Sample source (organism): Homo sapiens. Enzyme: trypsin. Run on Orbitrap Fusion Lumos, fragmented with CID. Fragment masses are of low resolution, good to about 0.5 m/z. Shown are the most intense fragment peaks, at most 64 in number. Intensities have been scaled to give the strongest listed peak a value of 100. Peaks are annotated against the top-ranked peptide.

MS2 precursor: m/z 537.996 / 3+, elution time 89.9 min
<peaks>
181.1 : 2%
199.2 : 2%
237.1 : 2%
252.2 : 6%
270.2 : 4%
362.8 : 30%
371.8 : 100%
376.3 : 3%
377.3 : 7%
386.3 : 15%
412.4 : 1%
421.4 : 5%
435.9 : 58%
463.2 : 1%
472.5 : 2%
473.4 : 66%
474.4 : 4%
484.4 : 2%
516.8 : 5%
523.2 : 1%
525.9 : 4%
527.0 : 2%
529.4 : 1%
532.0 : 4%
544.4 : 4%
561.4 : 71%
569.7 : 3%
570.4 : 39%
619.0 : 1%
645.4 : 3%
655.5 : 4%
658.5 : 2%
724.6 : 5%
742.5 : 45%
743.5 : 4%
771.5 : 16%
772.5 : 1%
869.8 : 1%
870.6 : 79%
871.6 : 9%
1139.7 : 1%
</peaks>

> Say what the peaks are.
{"376.3": "y1 +K(tmt)", "473.4": "y2 +P", "237.1": "y2^2+", "544.4": "y3 +A", "645.4": "y4 +T", "742.5": "y5 +P", "371.8": "y5^2+", "421.4": "y6^2+ +V", "771.5": "b5", "386.3": "b5^2+", "870.6": "b6 +V", "435.9": "b6^2+", "484.4": "b7^2+ +P", "1139.7": "b9 +TA", "570.4": "b9^2+", "724.6": "y5-18", "362.8": "y5-18^2+", "377.3": "b5-18^2+", "525.9": "b8-18^2+", "561.4": "b9-18^2+", "474.4": "y2 13C", "743.5": "y5 13C", "772.5": "b5 13C", "871.6": "b6 13C"}

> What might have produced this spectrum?
#1 (tmt)-TPETLVPTAPK(tmt) (0.98)

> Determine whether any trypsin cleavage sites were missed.
No missed sites.

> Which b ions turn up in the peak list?
b5, b6, b7 and b9.